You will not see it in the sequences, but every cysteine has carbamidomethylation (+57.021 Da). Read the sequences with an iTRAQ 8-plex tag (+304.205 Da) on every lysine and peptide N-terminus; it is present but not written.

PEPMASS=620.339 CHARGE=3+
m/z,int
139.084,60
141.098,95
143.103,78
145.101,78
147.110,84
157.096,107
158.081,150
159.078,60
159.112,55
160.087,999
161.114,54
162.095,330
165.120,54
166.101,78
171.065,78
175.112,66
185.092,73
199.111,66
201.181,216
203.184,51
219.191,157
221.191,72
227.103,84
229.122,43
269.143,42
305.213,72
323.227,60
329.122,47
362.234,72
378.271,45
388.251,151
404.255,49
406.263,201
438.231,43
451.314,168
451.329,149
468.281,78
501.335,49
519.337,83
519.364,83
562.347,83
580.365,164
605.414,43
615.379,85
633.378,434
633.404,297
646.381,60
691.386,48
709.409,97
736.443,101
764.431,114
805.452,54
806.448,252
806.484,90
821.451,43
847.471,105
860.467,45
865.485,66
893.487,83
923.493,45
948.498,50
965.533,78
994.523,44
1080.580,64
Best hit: TLNMTTSPEEK
Reliability: confident, 99%
Other contenders: none found
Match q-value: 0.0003; Taxon: Mus musculus
Explained peaks: {"tag ion": 305.213, "a1": 378.271, "b1": 406.263, "y1": 451.314, "b2-H2O": 501.335, "b2": 519.337, "y2-H2O": 562.347, "y2": 580.365, "b3-H2O": 615.379, "b3": 633.378, "y3-H2O": 691.386, "y3": 709.409, "b4": 764.431, "y4": 806.448, "b5-H2O": 847.471, "b5": 865.485, "y5": 893.487, "b6-H2O": 948.498, "y6": 994.523}

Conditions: The specimen is from Mus musculus. Sample conditions: material: cultured fibroblast cells; time: 24 h treatment; medium: DMEM with 10% fetal bovine serum; mixed in run: normal NIH-3T3 and Ras-transformed NIH-3T3 cells treated with vehicle (DMSO), geldanamycin, PU-H71 or pochoxime A. Proteolysis: trypsin. The instrument used was TripleTOF 5600.